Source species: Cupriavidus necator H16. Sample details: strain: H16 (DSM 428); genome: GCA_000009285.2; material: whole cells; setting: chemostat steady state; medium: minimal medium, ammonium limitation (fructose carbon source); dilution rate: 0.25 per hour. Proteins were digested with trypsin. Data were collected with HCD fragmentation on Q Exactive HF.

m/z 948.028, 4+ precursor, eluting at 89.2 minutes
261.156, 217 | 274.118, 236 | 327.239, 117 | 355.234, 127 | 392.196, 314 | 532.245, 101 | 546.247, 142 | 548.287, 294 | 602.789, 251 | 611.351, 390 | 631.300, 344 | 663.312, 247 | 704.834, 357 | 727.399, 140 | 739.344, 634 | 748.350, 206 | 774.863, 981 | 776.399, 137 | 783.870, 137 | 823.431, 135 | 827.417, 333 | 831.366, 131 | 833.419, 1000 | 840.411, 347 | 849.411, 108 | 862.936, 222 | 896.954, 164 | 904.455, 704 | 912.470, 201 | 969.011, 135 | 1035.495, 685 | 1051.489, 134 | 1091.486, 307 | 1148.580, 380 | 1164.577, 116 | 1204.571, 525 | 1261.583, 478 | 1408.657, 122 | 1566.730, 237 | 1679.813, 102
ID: ALAVPLLALTGLSQYLEVLVAGDSIAQMKPDPEPLR
Reliability: low
Next best: none found
Identified fragments: a4+ at 327.24, b4+ at 355.23, y5+ at 611.35, y7+ at 823.43, y15++ at 827.42, y16++ at 862.94, y17++ at 912.47, y18++ at 969.01